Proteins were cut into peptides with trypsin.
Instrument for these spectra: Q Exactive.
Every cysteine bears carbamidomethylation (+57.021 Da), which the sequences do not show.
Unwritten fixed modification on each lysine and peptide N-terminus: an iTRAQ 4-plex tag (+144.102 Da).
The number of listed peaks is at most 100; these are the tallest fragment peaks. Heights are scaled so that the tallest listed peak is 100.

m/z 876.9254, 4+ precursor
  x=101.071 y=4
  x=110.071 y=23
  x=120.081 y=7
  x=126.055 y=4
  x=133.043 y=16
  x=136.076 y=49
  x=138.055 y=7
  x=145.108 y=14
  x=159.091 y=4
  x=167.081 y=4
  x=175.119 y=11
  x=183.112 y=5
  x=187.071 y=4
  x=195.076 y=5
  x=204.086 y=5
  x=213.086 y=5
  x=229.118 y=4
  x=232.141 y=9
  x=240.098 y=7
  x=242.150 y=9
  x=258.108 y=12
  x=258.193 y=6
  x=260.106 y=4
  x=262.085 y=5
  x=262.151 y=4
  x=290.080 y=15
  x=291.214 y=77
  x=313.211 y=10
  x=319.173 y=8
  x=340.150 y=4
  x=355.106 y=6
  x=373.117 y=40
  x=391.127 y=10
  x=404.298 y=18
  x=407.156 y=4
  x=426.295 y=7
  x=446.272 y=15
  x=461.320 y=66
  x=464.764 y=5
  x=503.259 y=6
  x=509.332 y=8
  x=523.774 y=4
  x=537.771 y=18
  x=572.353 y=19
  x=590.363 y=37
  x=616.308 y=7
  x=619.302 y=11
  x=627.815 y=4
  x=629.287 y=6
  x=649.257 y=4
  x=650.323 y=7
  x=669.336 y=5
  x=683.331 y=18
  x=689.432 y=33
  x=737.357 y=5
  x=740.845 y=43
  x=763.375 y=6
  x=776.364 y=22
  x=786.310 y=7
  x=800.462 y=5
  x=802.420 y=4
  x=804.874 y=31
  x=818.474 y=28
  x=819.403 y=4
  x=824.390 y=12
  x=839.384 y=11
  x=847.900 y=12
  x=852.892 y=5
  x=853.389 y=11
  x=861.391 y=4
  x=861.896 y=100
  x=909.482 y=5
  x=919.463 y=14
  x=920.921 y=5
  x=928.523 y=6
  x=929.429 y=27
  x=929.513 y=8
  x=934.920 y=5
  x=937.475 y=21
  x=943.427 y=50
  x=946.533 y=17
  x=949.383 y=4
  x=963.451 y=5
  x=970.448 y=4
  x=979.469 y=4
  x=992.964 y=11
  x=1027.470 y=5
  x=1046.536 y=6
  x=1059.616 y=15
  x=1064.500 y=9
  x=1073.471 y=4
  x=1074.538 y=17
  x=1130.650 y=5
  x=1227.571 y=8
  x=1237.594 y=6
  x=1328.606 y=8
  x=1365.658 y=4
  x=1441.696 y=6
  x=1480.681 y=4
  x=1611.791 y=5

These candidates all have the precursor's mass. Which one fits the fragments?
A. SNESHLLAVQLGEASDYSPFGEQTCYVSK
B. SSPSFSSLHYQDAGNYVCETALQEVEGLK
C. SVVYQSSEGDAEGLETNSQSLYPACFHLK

B, that is, SSPSFSSLHYQDAGNYVCETALQEVEGLK. The matched b and y ions number 2 for A, 29 for B and 4 for C.

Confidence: secure
Peak labels:
861.896 b15^2
291.214 y1
461.320 y3
943.427 b16^2
136.076 imm(Y)
740.845 b12^2
373.117 int CET-H2O
590.363 y4
689.432 y5
804.874 b14^2
818.474 y6
110.071 imm(H)
776.364 b13^2
937.475 b8
572.353 y4-H2O
683.331 b11^2
537.771 b9^2
404.298 y2
946.533 y7
1074.538 b9
133.043 imm(C(cam))
290.080 int CE
1059.616 y8
919.463 b8-H2O
145.108 cleaved tag
824.390 b7
258.108 int QE
992.964 b17^2
853.389 b15-NH3^2
619.302 b10^2
391.127 int CET
232.141 b1
242.150 int LQ
929.513 y7-NH3
319.173 b2
120.081 imm(F)
650.323 b5
240.098 int QE-H2O
928.523 y7-H2O
1237.594 b10
1046.536 a9
503.259 b4
737.357 b6
800.462 y6-H2O
464.764 y7-H2O^2
262.085 int CE-CO
852.892 b15-H2O^2
934.920 b16-NH3^2
909.482 a8
1130.650 y9
229.118 int EV
1480.681 b12
101.071 imm(Q)
260.106 int VC
407.156 int YQD
1365.658 b11
187.071 int DA